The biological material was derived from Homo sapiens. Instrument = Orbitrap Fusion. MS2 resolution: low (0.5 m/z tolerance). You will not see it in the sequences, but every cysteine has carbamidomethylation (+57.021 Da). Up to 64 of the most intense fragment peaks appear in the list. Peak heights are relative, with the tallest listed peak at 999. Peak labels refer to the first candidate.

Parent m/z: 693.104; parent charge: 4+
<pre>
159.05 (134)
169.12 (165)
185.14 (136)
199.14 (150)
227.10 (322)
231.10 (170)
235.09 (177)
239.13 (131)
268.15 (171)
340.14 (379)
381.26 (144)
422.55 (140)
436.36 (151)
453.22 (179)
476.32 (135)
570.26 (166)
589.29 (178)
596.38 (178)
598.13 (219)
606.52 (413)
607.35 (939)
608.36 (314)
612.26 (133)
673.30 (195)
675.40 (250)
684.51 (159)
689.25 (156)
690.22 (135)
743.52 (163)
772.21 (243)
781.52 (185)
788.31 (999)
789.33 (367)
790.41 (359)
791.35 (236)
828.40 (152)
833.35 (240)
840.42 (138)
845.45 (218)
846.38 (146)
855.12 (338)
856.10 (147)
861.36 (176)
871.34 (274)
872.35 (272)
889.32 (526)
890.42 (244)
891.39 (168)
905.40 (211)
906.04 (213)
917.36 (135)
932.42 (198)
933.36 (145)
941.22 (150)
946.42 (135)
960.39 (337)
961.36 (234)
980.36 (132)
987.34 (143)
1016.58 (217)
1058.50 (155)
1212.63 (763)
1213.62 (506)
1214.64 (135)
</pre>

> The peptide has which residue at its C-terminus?
K (lysine).

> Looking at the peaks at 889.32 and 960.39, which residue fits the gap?
The residue matching the gap of 71.07 is alanine (A), residue mass 71.04.

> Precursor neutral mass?
Using (m/z − 1.00728) × 4, the mass is 2768.387 Da.

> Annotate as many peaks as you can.
268.15 -> y2 +IK(+8), 381.26 -> y3 +I, 607.35 -> y5 +PE, 743.52 -> y6 +K(+8), 1016.58 -> y8 +SW, 1212.63 -> y10 +PV, 675.40 -> y11 2+ +H, 855.12 -> y14 2+ +EET, 905.40 -> y15 2+ +T, 941.22 -> y16 2+ +A, 673.30 -> b5, 788.31 -> b6 +D, 889.32 -> b7 +T, 960.39 -> b8 +A, 871.34 -> b7-H2O, 235.09 -> a2, 861.36 -> a7, 159.05 -> imm(W), 608.36 -> y5 13C, 789.33 -> b6 13C, 890.42 -> b7 13C, 961.36 -> b8 13C, 1213.62 -> y10 13C

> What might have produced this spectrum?
1) VYR(+10)EDDTATEETHPVSWK(+8)PEIIK(+8) - 0.99

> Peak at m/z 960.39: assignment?
Ion: b8. m/z: 960.39. Corresponds to the first 8 residues (VYREDDTA), charge 1+.